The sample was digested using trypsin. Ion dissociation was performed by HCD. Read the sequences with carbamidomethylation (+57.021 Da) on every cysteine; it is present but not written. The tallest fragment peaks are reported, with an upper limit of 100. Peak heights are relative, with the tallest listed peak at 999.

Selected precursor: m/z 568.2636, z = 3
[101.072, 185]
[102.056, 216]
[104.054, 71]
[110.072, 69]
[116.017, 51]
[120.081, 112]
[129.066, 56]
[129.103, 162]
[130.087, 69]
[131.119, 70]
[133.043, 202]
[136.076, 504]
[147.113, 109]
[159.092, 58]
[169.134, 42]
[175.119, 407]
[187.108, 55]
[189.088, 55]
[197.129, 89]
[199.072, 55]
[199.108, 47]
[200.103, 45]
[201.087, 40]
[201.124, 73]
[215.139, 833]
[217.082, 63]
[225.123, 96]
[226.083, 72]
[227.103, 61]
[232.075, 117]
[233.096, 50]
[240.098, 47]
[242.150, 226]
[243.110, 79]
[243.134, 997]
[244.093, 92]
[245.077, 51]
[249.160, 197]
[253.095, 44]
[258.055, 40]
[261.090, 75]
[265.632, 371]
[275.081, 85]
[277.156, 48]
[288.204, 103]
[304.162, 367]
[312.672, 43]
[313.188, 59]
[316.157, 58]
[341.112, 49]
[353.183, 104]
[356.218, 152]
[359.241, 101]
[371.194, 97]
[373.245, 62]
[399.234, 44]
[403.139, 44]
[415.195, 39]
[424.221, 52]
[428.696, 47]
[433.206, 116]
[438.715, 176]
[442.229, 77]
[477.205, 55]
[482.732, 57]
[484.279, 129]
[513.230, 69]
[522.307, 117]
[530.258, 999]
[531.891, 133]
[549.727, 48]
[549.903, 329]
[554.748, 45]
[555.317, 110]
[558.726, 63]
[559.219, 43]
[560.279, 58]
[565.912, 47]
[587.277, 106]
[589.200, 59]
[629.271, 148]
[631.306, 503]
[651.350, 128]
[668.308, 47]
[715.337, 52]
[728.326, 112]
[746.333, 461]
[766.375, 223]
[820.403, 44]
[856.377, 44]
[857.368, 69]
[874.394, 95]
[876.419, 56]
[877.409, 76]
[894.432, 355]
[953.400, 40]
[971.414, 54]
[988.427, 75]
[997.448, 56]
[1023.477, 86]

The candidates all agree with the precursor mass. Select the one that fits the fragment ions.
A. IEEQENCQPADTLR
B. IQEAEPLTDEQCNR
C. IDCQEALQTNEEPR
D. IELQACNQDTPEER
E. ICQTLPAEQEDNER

D. A count of matched b and y ions gives 4 for A, 4 for B, 3 for C, 14 for D and 3 for E.

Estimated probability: 99%
Peaks accounted for:
| m/z | ion |
|---|---|
| 175.12 | y1 |
| 304.16 | y2 |
| 433.21 | y3 |
| 530.26 | y4 |
| 265.63 | y4++ |
| 631.31 | y5 |
| 316.16 | y5++ |
| 746.33 | y6 |
| 874.39 | y7 |
| 988.43 | y8 |
| 243.13 | b2 |
| 356.22 | b3 |
| 484.28 | b4 |
| 555.32 | b5 |
| 415.20 | y3-H2O |
| 513.23 | y4-NH3 |
| 728.33 | y6-H2O |
| 856.38 | y7-H2O |
| 857.37 | y7-NH3 |
| 428.70 | y7-H2O++ |
| 971.41 | y8-NH3 |
| 225.12 | b2-H2O |
| 215.14 | a2 |
| 189.09 | int. DT-CO |
| 199.07 | int. DT-H2O |
| 199.11 | int. TP |
| 200.10 | int. QA |
| 217.08 | int. DT |
| 227.10 | int. PE |
| 232.08 | int. AC |
| 242.15 | int. LQ |
| 243.11 | int. NQ |
| 244.09 | int. QD |
| 275.08 | int. CN |
| 313.19 | int. LQA |
| 353.18 | int. ELQ-H2O |
| 371.19 | int. ELQ |
| 403.14 | int. CNQ |
| 442.23 | int. ELQA |
| 101.07 | imm. Q |
| 102.06 | imm. E |
| 133.04 | imm. C(cam) |